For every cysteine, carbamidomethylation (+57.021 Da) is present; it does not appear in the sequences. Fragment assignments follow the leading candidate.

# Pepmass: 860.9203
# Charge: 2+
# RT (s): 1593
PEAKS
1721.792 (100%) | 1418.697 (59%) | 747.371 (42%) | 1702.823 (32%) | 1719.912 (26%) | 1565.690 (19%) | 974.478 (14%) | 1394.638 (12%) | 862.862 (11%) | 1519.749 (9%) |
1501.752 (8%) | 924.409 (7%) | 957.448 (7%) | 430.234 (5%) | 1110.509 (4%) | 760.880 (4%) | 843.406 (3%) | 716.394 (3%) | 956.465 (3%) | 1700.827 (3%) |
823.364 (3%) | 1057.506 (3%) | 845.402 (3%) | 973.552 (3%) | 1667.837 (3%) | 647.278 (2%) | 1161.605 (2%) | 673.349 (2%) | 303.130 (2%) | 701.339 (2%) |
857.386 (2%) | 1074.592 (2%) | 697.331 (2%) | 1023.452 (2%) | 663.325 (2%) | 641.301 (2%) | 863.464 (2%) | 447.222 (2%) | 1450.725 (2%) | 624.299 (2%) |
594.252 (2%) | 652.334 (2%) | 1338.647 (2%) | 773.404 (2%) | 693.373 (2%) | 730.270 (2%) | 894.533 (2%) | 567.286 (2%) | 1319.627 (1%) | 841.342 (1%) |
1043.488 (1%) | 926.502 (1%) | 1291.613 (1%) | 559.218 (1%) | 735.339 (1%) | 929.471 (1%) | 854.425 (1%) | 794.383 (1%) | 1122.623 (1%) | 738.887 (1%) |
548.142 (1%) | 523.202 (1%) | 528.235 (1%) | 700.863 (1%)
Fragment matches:
| m/z | ion |
|---|---|
| 430.234 | y4 |
| 747.371 | y7 |
| 973.552 | y9 |
| 1074.592 | y10 |
| 1161.605 | y11 |
| 1418.697 | y13 |
| 1519.749 | y14 |
| 303.130 | b3 |
| 974.478 | b9 |
| 1291.613 | b12 |
| 652.334 | y12-H2O^2 |
| 700.863 | y13-H2O^2 |
| 701.339 | y13-NH3^2 |
| 1501.752 | y14-H2O |
| 730.270 | b7-H2O |
| 956.465 | b9-H2O |
| 957.448 | b9-NH3 |
| 1110.509 | b11-H2O |
Ranked matches:
- SNTPCSTLLPGYPADK (0.90)
Modifications: only the fixed ones
Chemical formula: C74H117N19O26S
Explained intensity: 37%
Neutral mass: 1719.826 Da
Order not fixed by the main ion series: S1-N2, P4-C5, P10-Y12, P13-K16

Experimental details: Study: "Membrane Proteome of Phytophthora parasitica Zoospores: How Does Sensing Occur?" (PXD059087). This one is from Phytophthora nicotianae. Sample details: material: zoospore flagella membrane fraction; time: zoospore stage; medium: V8 liquid medium, then 2% water agar for 7 days, zoospores released in water; extract: membrane-enriched (Mem-PER), SDS-PAGE gel band in-gel tryptic digest. The sample was digested using trypsin. Spectra were acquired on timsTOF Pro.